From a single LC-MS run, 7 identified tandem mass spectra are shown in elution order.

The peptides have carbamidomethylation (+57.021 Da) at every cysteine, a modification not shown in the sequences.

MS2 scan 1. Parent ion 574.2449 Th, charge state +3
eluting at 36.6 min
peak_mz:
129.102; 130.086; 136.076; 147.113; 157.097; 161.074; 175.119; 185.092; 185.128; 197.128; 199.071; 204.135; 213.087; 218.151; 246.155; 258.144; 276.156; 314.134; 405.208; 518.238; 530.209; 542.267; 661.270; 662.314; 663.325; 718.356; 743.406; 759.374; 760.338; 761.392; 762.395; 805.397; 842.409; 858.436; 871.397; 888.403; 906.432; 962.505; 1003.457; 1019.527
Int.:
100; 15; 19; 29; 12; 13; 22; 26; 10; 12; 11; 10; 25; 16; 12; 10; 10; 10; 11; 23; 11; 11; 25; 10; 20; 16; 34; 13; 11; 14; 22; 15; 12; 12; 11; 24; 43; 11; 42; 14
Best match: GMPDTSEPSNYHNSGK
Assignment confidence: fairly high, 90%
Monoisotopic mass: 1719.7159 Da
Neutral mass: 1719.713 Da
Assigned peaks: y(1)-H2O at 129.102, y(1)-NH3 at 130.086, imm Y at 136.076, y(1) at 147.113, a(2) at 161.074, y(2) at 204.135, internal PDT at 314.134, y(4) at 405.208, internal PDTSE at 530.209, y(5) at 542.267, y(8)-H2O at 888.403, y(9) at 1003.457

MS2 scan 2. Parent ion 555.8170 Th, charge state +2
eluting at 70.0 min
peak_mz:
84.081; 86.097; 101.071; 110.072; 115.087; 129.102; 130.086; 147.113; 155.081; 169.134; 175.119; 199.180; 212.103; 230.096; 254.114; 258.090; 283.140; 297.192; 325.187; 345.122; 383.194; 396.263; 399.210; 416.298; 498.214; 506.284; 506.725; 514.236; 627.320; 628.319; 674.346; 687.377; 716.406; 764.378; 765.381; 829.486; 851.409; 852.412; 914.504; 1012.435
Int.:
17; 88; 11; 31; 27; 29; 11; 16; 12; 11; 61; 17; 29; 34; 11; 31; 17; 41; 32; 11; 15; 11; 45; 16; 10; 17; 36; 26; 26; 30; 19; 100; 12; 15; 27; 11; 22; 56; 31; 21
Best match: VPGGLPTSNLR
Assignment confidence: fairly high, 90%
Monoisotopic mass: 1109.6193 Da
Neutral mass: 1109.619 Da
Assigned peaks: imm L/I at 86.097, a(2) at 169.134, y(1) at 175.119, internal PGG at 212.103, internal PGGL at 325.187, y(10)^2+ at 506.284, y(6) at 687.377, y(9) at 914.504

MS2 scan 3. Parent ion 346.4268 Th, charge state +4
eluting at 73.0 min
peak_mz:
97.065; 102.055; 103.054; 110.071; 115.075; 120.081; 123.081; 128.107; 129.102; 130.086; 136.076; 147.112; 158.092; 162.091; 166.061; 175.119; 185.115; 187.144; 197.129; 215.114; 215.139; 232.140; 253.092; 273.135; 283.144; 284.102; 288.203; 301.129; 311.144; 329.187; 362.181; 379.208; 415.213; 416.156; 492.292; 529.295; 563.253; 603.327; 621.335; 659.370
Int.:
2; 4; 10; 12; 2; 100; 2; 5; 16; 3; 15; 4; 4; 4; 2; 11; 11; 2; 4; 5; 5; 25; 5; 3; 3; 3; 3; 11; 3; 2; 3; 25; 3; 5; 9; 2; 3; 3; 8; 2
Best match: FYHDAKEIFGR
Assignment confidence: high, 99%
Monoisotopic mass: 1381.6779 Da
Neutral mass: 1381.678 Da
Assigned peaks: imm E at 102.055, imm H at 110.071, imm F at 120.081, imm Y at 136.076, y(1)-NH3 at 158.092, y(1) at 175.119, y(2)-NH3 at 215.114, y(2) at 232.140, internal HD at 253.092, internal YH-CO at 273.135, a(2) at 283.144, internal YH at 301.129, y(3)-NH3 at 362.181, y(3) at 379.208, internal YHD at 416.156, y(4) at 492.292, y(5)-H2O at 603.327, y(5) at 621.335

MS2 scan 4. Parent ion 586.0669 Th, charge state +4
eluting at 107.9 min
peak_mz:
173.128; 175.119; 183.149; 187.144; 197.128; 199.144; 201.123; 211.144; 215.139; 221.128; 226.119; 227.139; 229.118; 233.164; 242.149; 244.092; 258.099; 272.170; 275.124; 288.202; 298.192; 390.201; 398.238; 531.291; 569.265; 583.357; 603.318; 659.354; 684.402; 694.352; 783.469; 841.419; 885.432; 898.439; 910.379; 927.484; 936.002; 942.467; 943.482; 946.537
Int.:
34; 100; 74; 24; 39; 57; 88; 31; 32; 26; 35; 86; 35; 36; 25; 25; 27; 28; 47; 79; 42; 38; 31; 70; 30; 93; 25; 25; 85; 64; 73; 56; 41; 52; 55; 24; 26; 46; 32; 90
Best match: VENKPALSANEQLCFLVRPR
Assignment confidence: fairly high, 90%
Monoisotopic mass: 2340.2372 Da
Neutral mass: 2340.238 Da
Assigned peaks: y(1) at 175.119, a(2) at 201.123, b(2) at 229.118, y(2) at 272.170, y(10)^2+ at 659.354, y(16)-NH3^2+ at 927.484, y(16)^2+ at 936.002

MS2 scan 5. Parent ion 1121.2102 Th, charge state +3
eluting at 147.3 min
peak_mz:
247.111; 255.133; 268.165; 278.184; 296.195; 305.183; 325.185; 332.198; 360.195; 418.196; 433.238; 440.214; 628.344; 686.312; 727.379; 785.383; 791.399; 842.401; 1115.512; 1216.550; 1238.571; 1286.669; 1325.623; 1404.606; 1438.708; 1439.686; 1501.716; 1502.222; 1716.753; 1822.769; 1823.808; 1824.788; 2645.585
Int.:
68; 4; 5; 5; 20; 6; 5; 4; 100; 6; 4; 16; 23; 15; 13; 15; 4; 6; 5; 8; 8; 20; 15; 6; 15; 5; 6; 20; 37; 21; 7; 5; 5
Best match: M[Oxidation]VIPGGIDVNTYLQKPSQGMTSADDFFQGTK
Assignment confidence: fairly high, 90%
Monoisotopic mass: 3360.6006 Da
Neutral mass: 3360.609 Da
Assigned peaks: b(2) at 247.111, internal IPG at 268.165, b(3)-CH4SO at 296.195, y(3) at 305.183, internal IPGG at 325.185, a(3) at 332.198, b(3) at 360.195, y(4) at 433.238, internal PGGID at 440.214, y(6) at 727.379, y(7) at 842.401, y(10) at 1115.512, y(11) at 1216.550, y(13) at 1404.606, y(28)^2+ at 1501.716, y(28)^2+ 13C at 1502.222, y(16) at 1716.753

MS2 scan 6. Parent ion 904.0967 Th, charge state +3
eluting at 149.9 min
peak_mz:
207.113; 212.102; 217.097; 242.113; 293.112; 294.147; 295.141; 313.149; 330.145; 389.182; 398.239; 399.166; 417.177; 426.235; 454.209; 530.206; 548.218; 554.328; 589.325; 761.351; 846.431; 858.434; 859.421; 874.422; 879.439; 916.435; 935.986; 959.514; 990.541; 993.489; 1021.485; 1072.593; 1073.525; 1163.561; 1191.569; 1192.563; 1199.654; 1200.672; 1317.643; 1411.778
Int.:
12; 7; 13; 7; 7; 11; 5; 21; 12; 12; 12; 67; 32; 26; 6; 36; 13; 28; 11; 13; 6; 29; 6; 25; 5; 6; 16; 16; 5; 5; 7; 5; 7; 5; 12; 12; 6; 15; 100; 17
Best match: [Gln->pyro-Glu]-QAFSMYEPGSALKPFGGTPGDELATR
Assignment confidence: fairly high, 90%
Monoisotopic mass: 2709.2745 Da
Neutral mass: 2709.268 Da
Assigned peaks: internal PGS at 242.113, internal YE at 293.112, internal PGSA at 313.149, b(3) at 330.145, a(4) at 389.182, b(4)-H2O at 399.166, b(4) at 417.177, internal PGSAL at 426.235, b(5)-H2O at 530.206, b(5) at 548.218, internal PGSALK at 554.328, y(5) at 589.325, y(8) at 858.434, y(19)^2+ at 935.986, y(11) at 1073.525, y(13) at 1317.643

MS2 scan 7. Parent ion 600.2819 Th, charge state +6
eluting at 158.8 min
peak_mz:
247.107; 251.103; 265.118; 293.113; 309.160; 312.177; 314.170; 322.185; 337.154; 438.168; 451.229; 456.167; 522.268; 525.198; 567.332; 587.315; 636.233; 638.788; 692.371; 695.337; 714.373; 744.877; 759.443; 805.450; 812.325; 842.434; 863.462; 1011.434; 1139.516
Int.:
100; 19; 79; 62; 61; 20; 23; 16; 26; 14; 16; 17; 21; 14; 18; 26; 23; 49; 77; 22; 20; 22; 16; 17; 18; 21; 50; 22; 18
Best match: EYYSEADASHCIQQILEAVLHCHQM[Oxidation]GVVHR
Assignment confidence: fairly high, 90%
Monoisotopic mass: 3595.6395 Da
Neutral mass: 3595.648 Da
Assigned peaks: a(2) at 265.118, b(2) at 293.113, y(2) at 312.177, internal LEA at 314.170, b(3)-H2O at 438.168, internal ASHC at 456.167, b(4)-H2O at 525.198, y(5) at 567.332, y(10)^2+ at 638.788, y(11)^2+ at 695.337, y(6) at 714.373, y(12)^2+ at 744.877, y(7) at 842.434, y(9) at 1139.516

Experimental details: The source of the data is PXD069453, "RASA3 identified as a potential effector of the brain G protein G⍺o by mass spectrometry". Species of origin: Mus musculus. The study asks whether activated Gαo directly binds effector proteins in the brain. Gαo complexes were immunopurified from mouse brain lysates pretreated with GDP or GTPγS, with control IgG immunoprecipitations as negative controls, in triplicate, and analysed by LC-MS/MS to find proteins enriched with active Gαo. Sample conditions: material: whole brain lysate immunoprecipitate; treatment: control IgG IP; extract: gel plug in-gel tryptic digest. The enzyme used for digestion was trypsin. The instrument used was Q Exactive Plus.